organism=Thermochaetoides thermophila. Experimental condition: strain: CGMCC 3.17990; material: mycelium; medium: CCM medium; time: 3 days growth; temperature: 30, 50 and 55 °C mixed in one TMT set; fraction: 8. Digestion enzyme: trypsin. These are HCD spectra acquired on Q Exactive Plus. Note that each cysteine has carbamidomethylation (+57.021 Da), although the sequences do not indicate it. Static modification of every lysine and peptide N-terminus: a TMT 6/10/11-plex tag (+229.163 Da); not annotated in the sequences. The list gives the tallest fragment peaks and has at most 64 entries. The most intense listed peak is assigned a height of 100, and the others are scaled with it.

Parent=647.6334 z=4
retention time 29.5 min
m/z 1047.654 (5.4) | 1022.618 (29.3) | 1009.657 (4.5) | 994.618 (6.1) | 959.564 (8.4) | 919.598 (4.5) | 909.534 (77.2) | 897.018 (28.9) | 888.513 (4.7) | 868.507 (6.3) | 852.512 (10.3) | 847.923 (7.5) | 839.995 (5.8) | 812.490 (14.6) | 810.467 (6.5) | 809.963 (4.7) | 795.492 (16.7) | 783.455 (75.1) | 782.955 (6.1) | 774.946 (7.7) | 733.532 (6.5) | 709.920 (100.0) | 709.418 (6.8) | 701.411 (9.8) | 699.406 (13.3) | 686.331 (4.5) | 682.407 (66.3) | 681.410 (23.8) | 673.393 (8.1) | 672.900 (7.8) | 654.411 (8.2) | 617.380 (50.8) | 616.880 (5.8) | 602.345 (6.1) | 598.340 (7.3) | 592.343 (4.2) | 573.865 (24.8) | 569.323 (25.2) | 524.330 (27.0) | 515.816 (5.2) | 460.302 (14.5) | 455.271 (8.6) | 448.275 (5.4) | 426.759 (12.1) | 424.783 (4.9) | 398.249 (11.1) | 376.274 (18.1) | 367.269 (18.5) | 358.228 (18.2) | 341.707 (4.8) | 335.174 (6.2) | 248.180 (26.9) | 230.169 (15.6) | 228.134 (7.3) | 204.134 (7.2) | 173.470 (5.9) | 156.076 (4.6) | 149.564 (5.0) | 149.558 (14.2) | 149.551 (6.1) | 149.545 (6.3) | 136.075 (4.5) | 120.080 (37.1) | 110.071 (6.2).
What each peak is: {"y1": 376.274, "y2": 733.532, "y2^2+": 367.269, "y3^2+": 424.783, "y4": 919.598, "y4^2+": 460.302, "y5": 1047.654, "y5^2+": 524.330, "y6^2+": 573.865, "y7^2+": 617.380, "y8^2+": 681.410, "y9^2+": 709.920, "y10^2+": 783.455, "y11^2+": 839.995, "y12^2+": 868.507, "y13^2+": 897.018, "b1": 358.228, "b4": 569.323, "b5": 682.407, "b6": 795.492, "b7": 852.512, "b8": 909.534, "b9": 1022.618, "y5-NH3^2+": 515.816, "y8-NH3^2+": 672.900, "y9-NH3^2+": 701.411, "y10-NH3^2+": 774.946, "y13-NH3^2+": 888.513, "a5": 654.411, "a9": 994.618, "int(VQ)": 228.134, "immonium F": 120.080, "intact tag": 230.169}
Call: QPGGLLGGLFGQSVQADKK 99%
Molecular formula: C108[13C]12H198N27[15N]3O32
Error: -2.2 ppm
Intensity explained: 76%
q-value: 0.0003
Source protein: Putative inorganic phosphate transporter protein (CTHT_0007540, G0RYQ7)
Position in protein: 157-175
Protein's organism: Chaetomium thermophilum
Precursor neutral mass: 2586.504 Da